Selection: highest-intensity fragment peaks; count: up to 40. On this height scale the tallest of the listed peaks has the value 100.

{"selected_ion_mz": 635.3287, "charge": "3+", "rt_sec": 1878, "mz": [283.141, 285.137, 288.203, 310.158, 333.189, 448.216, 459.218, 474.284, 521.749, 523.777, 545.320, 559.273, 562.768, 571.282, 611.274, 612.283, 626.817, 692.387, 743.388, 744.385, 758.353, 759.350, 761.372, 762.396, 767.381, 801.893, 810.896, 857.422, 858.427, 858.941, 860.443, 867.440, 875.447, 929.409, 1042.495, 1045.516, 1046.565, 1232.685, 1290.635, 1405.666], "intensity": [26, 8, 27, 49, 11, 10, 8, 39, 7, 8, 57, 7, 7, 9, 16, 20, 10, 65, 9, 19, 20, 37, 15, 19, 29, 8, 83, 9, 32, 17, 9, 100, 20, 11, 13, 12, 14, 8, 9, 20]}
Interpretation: AVISKDDEK(bio)FAWLR - 90%
Chemical formula: C87H134N22O24S; Explained intensity: 54%; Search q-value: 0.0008
Fragment annotation:
y2	288.203
y3	474.284
y4	545.320
y5	692.387
y6	1046.565
y8	1290.635
y9	1405.666
y10^2	767.381
y11^2	810.896
y12^2	867.440
b8	858.427
y11-H2O^2	801.893

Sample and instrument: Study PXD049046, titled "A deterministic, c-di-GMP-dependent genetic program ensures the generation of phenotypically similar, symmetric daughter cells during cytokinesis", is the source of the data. Sample origin: Myxococcus xanthus. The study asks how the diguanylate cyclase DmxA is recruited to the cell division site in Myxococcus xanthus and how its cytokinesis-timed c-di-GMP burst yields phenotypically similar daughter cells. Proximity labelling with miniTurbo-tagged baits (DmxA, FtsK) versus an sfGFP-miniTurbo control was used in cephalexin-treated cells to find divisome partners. Enzyme: trypsin. MS/MS on Orbitrap Exploris 480, fragmentation by HCD.